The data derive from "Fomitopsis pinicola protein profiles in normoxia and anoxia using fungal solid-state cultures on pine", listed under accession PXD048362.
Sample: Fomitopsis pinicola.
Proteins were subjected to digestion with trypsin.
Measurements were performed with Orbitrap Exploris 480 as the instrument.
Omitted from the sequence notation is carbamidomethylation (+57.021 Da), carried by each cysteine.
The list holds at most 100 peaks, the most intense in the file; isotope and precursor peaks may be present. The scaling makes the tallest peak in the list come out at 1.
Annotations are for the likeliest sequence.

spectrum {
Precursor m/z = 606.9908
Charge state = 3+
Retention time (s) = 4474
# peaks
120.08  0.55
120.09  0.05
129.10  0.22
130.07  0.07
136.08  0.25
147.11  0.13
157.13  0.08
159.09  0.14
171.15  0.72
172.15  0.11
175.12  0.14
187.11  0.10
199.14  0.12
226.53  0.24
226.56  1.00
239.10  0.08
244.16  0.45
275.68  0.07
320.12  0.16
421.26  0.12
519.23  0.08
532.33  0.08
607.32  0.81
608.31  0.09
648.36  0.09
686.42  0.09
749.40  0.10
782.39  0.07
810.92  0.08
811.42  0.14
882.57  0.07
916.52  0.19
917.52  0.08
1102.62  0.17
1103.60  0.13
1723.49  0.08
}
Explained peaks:
  147.11 y1 +K
  244.16 y2 +P
  686.42 y6
  916.52 y8 +MV
  1102.62 y9 +W
  782.39 y13²⁺
  810.92 y14²⁺ +G
  199.14 b2 +VV
  129.10 y1-H2O
  171.15 a2
  187.11 int(VS)
  320.12 int(GDF)
  120.08 imm F
  159.09 imm W
  172.15 a2+i
  811.42 y14²⁺+i
  917.52 y8+i
Candidate: VVGDFAQWMVSNKLPK
Match probability: 90%
Competing matches: none
Modified residues: none | Elemental formula: C84H131N21O22S | Precursor mass error: +0.4 ppm | Bond coverage: 7 of 15 | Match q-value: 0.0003